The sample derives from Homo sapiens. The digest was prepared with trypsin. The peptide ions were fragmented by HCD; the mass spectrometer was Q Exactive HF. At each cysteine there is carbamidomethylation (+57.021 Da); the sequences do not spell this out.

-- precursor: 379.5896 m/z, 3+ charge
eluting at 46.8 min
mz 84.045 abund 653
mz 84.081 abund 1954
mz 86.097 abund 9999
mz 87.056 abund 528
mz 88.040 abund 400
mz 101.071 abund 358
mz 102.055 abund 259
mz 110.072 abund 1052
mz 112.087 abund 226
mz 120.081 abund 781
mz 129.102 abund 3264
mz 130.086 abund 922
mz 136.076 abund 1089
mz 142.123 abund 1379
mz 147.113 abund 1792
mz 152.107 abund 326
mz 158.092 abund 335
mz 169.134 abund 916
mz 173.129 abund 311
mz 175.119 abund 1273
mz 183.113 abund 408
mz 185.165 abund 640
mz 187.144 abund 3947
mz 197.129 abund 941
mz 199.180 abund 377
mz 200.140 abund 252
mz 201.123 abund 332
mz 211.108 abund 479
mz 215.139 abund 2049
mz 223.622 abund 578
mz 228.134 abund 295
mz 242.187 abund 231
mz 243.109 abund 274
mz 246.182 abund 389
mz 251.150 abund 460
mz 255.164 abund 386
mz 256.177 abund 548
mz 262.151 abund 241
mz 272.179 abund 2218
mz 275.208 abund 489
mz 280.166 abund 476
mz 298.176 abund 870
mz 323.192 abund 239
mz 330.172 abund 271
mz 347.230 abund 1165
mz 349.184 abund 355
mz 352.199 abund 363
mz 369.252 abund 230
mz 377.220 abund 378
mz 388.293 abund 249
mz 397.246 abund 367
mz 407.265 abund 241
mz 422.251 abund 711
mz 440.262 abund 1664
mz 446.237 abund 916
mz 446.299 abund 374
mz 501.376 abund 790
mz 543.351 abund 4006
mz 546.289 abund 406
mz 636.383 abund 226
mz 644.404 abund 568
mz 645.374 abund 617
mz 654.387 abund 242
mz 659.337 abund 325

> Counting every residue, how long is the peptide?
Peptide length = 10 residues.

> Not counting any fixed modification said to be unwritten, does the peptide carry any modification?
No reportable modification.

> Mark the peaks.
84.08 -> Imm-K-NH3, 86.10 -> Imm-L/I, 112.09 -> Imm-R-NH3, 120.08 -> b2-NH3++, 129.10 -> y1-H2O, 130.09 -> y1-NH3, 147.11 -> y1, 256.18 -> b2, 275.21 -> y2, 388.29 -> y3, 397.25 -> SPVL internal, 422.25 -> b4-H2O, 440.26 -> b4, 501.38 -> y4, 636.38 -> b6

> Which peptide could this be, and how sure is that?
RVPSPVLIKK (firm)

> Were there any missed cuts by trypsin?
The enzyme failed to cut after R1 and K9, giving a count of 2.